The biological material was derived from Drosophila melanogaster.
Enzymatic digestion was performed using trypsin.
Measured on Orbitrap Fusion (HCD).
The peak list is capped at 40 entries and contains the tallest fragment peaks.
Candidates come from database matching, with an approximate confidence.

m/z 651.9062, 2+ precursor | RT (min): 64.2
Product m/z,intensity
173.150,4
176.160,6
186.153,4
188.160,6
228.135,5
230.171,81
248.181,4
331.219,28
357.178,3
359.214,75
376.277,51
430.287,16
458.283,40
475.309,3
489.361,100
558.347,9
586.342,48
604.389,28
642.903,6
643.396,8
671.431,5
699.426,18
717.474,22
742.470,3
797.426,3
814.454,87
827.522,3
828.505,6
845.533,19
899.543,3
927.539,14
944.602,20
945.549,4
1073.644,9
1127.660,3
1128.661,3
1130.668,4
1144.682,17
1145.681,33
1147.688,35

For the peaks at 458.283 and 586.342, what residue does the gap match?
The gap amounts to 128.059; the matching residue is glutamine (Q) at residue mass 128.059.

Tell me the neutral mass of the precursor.
Taking the proton mass 1.00728 off the m/z and then multiplying by 2 gives 1301.798 Da.

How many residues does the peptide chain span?
Peptide length = 7 residues.

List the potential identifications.
[TMT6plex]-EVQLDIK[TMT6plex], 0.99

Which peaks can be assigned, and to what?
{"376.277": "y1", "489.361": "y2", "604.389": "y3", "717.474": "y4", "845.533": "y5", "944.602": "y6", "359.214": "b1", "458.283": "b2", "586.342": "b3", "699.426": "b4", "814.454": "b5", "927.539": "b6", "827.522": "y5-H2O", "828.505": "y5-NH3", "797.426": "b5-NH3", "331.219": "a1", "430.287": "a2", "558.347": "a3", "671.431": "a4", "899.543": "a6", "642.903": "p-H2O++", "643.396": "p-NH3++", "228.135": "internal-VQ", "357.178": "internal-QLD", "230.171": "whole tag"}